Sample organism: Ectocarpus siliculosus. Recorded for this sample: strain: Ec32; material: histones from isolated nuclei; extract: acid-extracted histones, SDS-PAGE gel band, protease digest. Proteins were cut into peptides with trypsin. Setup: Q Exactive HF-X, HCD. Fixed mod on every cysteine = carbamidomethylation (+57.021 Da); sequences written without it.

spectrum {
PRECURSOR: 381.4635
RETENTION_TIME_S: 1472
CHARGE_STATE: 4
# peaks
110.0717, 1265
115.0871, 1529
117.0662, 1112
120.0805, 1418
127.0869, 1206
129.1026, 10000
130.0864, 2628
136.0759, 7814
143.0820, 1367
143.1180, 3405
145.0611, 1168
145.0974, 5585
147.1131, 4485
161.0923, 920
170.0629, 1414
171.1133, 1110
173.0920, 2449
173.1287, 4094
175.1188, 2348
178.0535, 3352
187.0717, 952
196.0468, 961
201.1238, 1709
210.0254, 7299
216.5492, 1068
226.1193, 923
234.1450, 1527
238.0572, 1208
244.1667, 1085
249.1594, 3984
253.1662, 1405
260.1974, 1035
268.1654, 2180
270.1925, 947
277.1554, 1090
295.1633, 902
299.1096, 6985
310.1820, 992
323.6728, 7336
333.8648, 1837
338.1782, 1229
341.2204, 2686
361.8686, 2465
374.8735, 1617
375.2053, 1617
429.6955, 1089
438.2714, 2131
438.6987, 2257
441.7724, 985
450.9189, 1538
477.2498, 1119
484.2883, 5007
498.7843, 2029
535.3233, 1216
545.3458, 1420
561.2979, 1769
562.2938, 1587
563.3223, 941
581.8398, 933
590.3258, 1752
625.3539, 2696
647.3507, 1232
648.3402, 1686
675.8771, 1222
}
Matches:
1) TATSDDKKLTTTLK - high
Molecular formula: C64H115N17O25; Theoretical neutral mass: 1521.8250 Da; Precursor mass error: -0.1 ppm; Matched intensity: 22%; Source protein: Nascent polypeptide-associated complex subunit beta (Esi_0063_0123, D7G5C4)
Assignments: 129.1026: y1-H2O, 145.0974: a2, 147.1131: y1, 625.3539: y11++, 130.0864: y1-NH3, 173.0920: b2, 450.9189: y12+++, 675.8771: y12++, 260.1974: y2, 581.8398: y10++